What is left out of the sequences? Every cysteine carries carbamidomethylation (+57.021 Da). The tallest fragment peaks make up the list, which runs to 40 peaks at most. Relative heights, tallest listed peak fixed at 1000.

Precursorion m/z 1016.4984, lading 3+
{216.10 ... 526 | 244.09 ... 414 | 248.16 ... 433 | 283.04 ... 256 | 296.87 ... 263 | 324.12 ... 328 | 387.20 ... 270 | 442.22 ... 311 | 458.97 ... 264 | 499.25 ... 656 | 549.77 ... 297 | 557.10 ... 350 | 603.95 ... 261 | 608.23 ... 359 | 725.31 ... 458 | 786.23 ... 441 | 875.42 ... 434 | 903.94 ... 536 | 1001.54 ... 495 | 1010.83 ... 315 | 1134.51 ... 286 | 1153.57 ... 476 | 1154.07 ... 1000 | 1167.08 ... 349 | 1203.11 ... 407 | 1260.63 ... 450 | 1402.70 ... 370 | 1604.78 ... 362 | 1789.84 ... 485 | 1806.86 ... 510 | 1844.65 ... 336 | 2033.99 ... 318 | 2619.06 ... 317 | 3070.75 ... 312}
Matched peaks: 1154.07 y21++ isotope, 499.25 int PSTNV, 903.94 y17++, 216.10 a2, 1806.86 y17, 1789.84 y17-NH3, 1153.57 y21++, 725.31 b7-NH3, 248.16 y2, 244.09 b2, 1203.11 y22++, 1402.70 y26++, 1604.78 y15, 324.12 b3-NH3, 387.20 int WSL
Candidates, best first:
1. QDPSTNVWSLITTGTTNDDGRCPGLITK, probability 90%
Molecular formula: C128H207N37O47S
Error: +2.2 ppm
Protein match: 5-hydroxyisourate hydrolase (LOC115580264, A0A671UUY3)
Position in protein: 52-79
Organism: Sparus aurata
Order not shown by the fragments: Q1-D2, P3-N6, W8-I11, G14-I26, T27-K28

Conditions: The origin of the sample is Sparus aurata. The proteins were cleaved with trypsin. The peptides were measured on Q Exactive.